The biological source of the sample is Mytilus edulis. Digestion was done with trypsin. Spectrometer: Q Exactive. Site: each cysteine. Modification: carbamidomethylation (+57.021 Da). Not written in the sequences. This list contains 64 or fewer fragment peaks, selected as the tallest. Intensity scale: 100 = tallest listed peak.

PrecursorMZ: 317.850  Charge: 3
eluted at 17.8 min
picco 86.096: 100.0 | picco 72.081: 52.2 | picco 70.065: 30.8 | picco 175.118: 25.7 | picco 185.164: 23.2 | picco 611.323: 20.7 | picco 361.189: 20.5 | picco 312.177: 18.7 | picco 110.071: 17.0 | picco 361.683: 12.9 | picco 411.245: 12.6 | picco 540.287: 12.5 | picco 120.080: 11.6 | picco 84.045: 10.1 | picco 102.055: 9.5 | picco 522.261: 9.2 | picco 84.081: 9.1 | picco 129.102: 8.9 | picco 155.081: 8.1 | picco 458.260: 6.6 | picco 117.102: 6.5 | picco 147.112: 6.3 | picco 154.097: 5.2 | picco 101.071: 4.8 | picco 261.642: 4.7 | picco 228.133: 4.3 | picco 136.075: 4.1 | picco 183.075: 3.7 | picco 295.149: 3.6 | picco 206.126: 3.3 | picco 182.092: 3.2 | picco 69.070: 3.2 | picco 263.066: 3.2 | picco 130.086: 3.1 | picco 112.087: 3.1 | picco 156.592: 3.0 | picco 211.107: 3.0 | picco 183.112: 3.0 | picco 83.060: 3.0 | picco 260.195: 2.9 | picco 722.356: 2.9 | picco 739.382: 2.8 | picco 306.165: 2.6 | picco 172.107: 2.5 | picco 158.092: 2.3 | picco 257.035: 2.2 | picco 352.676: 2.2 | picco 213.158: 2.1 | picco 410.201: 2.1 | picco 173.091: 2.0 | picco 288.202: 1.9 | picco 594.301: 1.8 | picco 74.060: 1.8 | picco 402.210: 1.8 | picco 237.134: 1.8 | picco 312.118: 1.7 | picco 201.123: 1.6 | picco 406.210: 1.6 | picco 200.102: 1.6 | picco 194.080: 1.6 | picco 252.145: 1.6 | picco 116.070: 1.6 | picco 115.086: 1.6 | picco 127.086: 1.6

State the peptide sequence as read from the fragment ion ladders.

The 3+ precursor ion, m/z 317.850, has neutral mass 950.528 Da.

The y-ion series, read from the C-terminus, with a start of 19.018 (water plus a proton):
y1 175.118: +156.100 = R
y2 312.177: +137.059 = H
y3 411.245: +99.068 = V
y4 540.287: +129.042 = E
y5 611.323: +71.036 = A
y6 739.382: +128.059 = Q
The gap from the last y ion to the whole peptide (MH+) is 212.15, which corresponds to perhaps L/I + V (order unknown)

Result: [gap 212.15]QAEVHR, incomplete where a mass is shown.

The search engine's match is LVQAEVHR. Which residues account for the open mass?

LV weighs 212.152, for the gap of 212.15.
Peptide mass: 950.530 Da (calculated).

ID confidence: 99%
Annotation: L/I immonium (86.096), V immonium (72.081), y_1 (175.118), a_2 (185.164), y_5 (611.323), y_6-18^2 (361.189), y_2 (312.177), H immonium (110.071), y_6-17^2 (361.683), y_3 (411.245), y_4 (540.287), E-18 immonium (84.045), E immonium (102.055), Q immonium (101.071), y_4-18^2 (261.642), internal-VQ (228.133), y_2-17 (295.149), y_3^2 (206.126), R-17 immonium (112.087), y_2^2 (156.592), y_6-17 (722.356), y_6 (739.382), y_5^2 (306.165), internal-QA-28 (172.107), y_1-17 (158.092), b_2 (213.158), y_5-17 (594.301), internal-VH (237.134), internal-QA (200.102)